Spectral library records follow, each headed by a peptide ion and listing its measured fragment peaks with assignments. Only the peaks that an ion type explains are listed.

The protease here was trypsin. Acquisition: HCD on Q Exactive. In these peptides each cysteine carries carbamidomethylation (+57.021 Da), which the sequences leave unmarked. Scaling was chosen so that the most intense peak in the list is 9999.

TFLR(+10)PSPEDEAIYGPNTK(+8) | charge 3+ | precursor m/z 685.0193
{102.056, 2054} = imm(E)
{120.081, 2973} = imm(F)
{136.076, 9281} = imm(Y)
{137.117, 1852} = y1-H2O
{155.082, 1009} = int GP
{155.127, 2053} = y1
{157.134, 1082} = int AI-CO
{185.128, 991} = int AI
{212.103, 1066} = int PN
{221.128, 6928} = a2
{245.078, 1285} = int ED
{249.124, 2187} = b2
{256.175, 1153} = y2
{316.113, 956} = int DEA
{342.130, 1058} = int PED
{467.271, 3654} = y4
{524.293, 8290} = y5
{527.266, 1471} = b9++
{528.318, 2167} = b4
{591.792, 1941} = b10++
{687.357, 9999} = y6
{712.405, 1697} = b6
{800.436, 2658} = y7
{871.475, 1628} = y8
{938.503, 1781} = b8
{1053.518, 3437} = b9
{1182.566, 2046} = b10
{1225.605, 1076} = a11
{1253.612, 3032} = b11
ID confidence: almost certain

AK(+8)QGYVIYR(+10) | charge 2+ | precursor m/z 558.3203
{101.072, 2811} = imm(Q)
{136.076, 3805} = imm(Y)
{185.128, 9999} = y1
{208.154, 4903} = b2
{336.212, 879} = b3
{348.191, 983} = y2
{461.276, 997} = y3
{560.343, 1032} = y4
{780.430, 7288} = y6
{891.454, 1073} = y7-NH3
{908.490, 7991} = y7
ID confidence: almost certain

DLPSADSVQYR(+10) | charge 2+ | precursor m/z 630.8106
{101.072, 1105} = imm(Q)
{136.076, 9999} = imm(Y)
{157.097, 2404} = int PS-CO
{185.093, 2771} = int PS
{185.128, 3276} = y1
{187.108, 3089} = int SV
{201.124, 6356} = a2
{229.119, 998} = b2
{292.130, 1397} = int QY
{516.751, 4285} = y9++
{662.350, 996} = y5
{777.369, 1368} = y6
{848.405, 2920} = y7
{935.450, 4263} = y8
{1032.493, 2764} = y9
ID confidence: almost certain